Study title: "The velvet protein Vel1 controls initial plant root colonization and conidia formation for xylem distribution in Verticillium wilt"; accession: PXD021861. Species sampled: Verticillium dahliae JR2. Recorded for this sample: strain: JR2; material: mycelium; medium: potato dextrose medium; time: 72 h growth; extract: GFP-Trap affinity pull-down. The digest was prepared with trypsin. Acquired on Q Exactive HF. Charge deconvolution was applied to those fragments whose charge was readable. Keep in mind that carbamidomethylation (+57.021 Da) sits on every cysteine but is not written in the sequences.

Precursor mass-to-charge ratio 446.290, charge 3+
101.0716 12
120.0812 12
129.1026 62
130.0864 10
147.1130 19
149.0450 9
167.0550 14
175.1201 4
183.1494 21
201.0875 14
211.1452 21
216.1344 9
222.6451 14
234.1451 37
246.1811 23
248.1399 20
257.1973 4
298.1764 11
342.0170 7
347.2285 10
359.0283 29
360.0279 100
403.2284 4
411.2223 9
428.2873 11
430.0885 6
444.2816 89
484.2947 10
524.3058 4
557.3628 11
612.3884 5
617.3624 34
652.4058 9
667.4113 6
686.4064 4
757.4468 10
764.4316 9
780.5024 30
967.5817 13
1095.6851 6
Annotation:
147.1130  y1 +K
234.1451  y2 +S
347.2285  y3 +L
444.2816  y4 +P
222.6451  y4 2+
557.3628  y5 +I
686.4064  y6 +E
757.4468  y7 +A
967.5817  y9 +PL
484.2947  y9 2+
1095.6851  y10 +K
612.3884  y11 2+ +K
780.5024  b7
129.1026  y1-H2O
130.0864  y1-NH3
216.1344  y2-H2O
298.1764  PLS internal
411.2223  PLAE internal
524.3058  PLAEI internal
Ranked matches:
1. LKKPLAEIPLSK: 99%
Formula: C63H113N15O16
Backbone bonds with an ion: 10 of 11
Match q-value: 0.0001
Observed mass: 1335.848 Da
Stretches of unproven order: P4-L5